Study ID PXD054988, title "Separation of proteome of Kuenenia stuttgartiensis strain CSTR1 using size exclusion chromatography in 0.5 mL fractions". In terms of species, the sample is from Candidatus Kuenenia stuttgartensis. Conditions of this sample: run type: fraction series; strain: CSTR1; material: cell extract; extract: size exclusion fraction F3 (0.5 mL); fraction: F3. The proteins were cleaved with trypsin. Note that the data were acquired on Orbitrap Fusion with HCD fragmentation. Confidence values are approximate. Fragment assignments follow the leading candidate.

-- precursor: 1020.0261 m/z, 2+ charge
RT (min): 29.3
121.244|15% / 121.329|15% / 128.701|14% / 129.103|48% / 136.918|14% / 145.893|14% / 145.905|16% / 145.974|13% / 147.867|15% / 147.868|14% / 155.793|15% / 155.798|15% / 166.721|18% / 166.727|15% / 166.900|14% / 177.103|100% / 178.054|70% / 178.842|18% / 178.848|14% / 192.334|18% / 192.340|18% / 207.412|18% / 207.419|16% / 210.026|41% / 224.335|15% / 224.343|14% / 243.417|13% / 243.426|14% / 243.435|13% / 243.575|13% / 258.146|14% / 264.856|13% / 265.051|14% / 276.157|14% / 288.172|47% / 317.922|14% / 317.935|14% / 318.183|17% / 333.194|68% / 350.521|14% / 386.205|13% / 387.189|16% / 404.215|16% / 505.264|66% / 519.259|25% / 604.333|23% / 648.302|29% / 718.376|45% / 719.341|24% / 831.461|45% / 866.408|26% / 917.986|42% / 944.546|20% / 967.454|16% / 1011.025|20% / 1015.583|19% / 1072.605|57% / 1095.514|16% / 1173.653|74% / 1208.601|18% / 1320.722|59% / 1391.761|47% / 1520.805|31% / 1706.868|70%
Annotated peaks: 276.157: y2 | 404.215: y3 | 505.264: y4 | 604.333: y5 | 718.376: y6 | 831.461: y7 | 944.546: y8 | 1015.583: y9 | 1072.605: y10 | 1173.653: y11 | 1320.722: y12 | 1391.761: y13 | 1520.805: y14 | 1706.868: y16 | 917.986: y17(2+) | 333.194: b2 | 519.259: b4 | 648.302: b5 | 719.341: b6 | 866.408: b7 | 967.454: b8 | 1095.514: b10 | 1208.601: b11 | 129.103: y1-18 | 258.146: y2-18 | 386.205: y3-18 | 387.189: y3-17 | 177.103: a1 | 1011.025: precursor-18(2+)
Shortlist:
1. (cam)-FKGEEAFTGAILNVTQEK	fairly confident
Elemental formula: C91H143N23O30
Calculated mass: 2038.0371 Da
Precursor error: +0.3 ppm
Cleavages seen: 15 of 17
Observed mass: 2038.038 Da
Order not fixed by the main ion series: G3-E4, E17-K18